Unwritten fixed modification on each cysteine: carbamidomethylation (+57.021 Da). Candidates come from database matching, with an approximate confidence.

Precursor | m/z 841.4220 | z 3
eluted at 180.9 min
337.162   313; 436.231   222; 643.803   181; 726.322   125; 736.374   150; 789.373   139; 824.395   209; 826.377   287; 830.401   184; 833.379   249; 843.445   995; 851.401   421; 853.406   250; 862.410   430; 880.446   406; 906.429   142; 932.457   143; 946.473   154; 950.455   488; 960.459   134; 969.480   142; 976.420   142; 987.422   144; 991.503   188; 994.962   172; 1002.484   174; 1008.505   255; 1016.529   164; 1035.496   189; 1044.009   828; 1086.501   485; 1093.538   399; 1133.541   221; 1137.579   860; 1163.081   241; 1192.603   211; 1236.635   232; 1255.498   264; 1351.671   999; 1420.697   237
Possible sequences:
- AQHVVDETYKDVEQW(diox)TTLSIK - 35%
- anything else - 65%
Neutral mass: 2521.244 Da
Fragment ions:
mz,ion
1351.671,y11
1137.579,y9
1044.009,y17 2+
862.410,b8-H2O
1093.538,y18 2+
337.162,b3
1236.635,y10
436.231,b4
1035.496,y17-NH3 2+
991.503,y8-NH3
643.803,b11 2+

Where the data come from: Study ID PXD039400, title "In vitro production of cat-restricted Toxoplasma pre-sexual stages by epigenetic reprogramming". The study's record names Homo sapiens and Toxoplasma gondii RH. Sample details: strain: RH AP2XII-1 mAID / AP2XI-2 mAID; material: infected human foreskin fibroblast cells; genotype: AP2XII-1 and AP2XI-2 conditional double knockdown (auxin-inducible degron); treatment: indole-3-acetic acid (AP2 depletion); time: 48 h; medium: DMEM with 10% fetal bovine serum. The digesting enzyme was trypsin. The instrument used was Q Exactive HF.